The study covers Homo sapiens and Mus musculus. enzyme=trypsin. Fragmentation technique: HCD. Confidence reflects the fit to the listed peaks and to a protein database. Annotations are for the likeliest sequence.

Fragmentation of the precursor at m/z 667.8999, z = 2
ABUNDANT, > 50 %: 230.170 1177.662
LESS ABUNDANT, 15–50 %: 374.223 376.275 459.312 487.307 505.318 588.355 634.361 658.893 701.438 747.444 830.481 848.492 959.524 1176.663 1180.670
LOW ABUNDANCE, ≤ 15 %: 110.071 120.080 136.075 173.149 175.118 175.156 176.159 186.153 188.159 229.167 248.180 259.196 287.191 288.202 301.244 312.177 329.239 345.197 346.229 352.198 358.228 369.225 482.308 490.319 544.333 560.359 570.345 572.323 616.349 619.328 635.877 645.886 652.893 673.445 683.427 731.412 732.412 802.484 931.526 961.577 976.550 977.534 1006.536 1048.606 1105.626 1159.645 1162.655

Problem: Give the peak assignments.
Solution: 230.170 whole tag, 259.196 a1, 287.191 b1, 346.229 a2, 374.223 b2, 376.275 y1, 459.312 a3, 487.307 b3, 505.318 y2, 560.359 a4, 570.345 b4-H2O, 588.355 b4, 616.349 y3-H2O, 634.361 y3, 658.893 prec-H2O++, 673.445 a5, 683.427 b5-H2O, 701.438 b5, 747.444 y4, 802.484 a6, 830.481 b6, 848.492 y5, 931.526 a7, 959.524 b7, 961.577 y6, 1048.606 y7

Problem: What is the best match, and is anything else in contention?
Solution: [TMT6plex]-GSLTLEEK[TMT6plex]
Est. probability: 0.99

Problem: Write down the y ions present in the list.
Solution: y1, y2, y3, y4, y5, y6 and y7.

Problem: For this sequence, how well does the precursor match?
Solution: Theoretical m/z = 667.9002, thus error = -0.5 ppm.

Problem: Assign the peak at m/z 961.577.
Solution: m/z 961.577 is due to y6, that is, the last 6 residues (LTLEEK), charge 1+.

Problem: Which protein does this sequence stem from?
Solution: SCY1-like protein 2 (Scyl2, Q8CFE4, Mus musculus), residues 676 to 683.